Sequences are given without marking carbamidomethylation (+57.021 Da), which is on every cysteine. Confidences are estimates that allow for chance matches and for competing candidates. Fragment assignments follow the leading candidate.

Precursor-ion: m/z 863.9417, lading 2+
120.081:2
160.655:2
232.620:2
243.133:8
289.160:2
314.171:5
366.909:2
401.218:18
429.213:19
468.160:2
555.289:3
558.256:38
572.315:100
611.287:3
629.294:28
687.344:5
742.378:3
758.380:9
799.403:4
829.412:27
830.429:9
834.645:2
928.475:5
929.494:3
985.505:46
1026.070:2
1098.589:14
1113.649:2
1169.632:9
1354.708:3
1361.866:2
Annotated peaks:
y2: 289.160
y5: 572.315
y6: 687.344
y7: 758.380
y8: 829.412
y9: 928.475
y10: 985.505
y11: 1098.589
y12: 1169.632
b4: 429.213
b5: 558.256
b6: 629.294
b7: 742.378
b8: 799.403
y5-NH3: 555.289
b6-H2O: 611.287
a4: 401.218
int. LE: 243.133
int. LEA: 314.171
F immonium: 120.081
Assignment: (pyro)-QGFLEALGVAADPSVNR
ID confidence: 0.99
Monoisotopic mass: 1725.8686 Da
Precursor mass error: +0.1 ppm
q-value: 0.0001
Protein match: Aladin-like (LOC113499421, A0A7E5W4V7)
Position in protein: 85-101
Protein's organism: Trichoplusia ni

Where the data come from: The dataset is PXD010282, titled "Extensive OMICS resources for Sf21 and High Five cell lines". Organisms in this study: Spodoptera frugiperda and Trichoplusia ni. Sample conditions: strain: High Five; material: cells; extract: tryptic peptides, high pH reversed-phase prefractionated; method: MaxQuant Andromeda peak list, HCD FTMS. Enzymatic digestion was performed using trypsin. Fragments with a clear isotope pattern were recalculated as singly charged ions.